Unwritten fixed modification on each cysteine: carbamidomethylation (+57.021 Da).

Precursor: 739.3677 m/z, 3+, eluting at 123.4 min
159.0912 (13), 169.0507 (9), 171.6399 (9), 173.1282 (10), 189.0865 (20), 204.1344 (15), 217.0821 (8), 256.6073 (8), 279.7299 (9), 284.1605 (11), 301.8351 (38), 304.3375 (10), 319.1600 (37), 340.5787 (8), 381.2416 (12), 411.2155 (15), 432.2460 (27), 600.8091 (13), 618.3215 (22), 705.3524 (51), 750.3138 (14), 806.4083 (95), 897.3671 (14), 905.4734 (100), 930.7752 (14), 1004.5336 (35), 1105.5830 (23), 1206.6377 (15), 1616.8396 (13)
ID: DTNGSQFFITTVVTSWLDGK (0.99)
Chemical formula: C100H150N24O33 | Calculated mass: 2215.0797 Da | Precursor error: +0.7 ppm | Protein's organism: Sordaria macrospora | Order not fixed by the main ion series: D1-T2, N3-F7, G19-K20
Marked peaks: {"W immonium": 159.0912, "a2": 189.0865, "y2": 204.1344, "b2": 217.0821, "y3": 319.1600, "y4": 432.2460, "y5": 618.3215, "y6": 705.3524, "b7": 750.3138, "y7": 806.4083, "b8": 897.3671, "y8": 905.4734, "y9": 1004.5336, "y10": 1105.5830, "y11": 1206.6377}

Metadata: Species: Sordaria macrospora. Experimental condition: strain: R19027 (wild type); genotype: wild type; genome: PRJNA391581; material: mycelium; time: 7 days; medium: BMM liquid medium; method: trypsin digestion, pH 8. Protein cleavage by trypsin.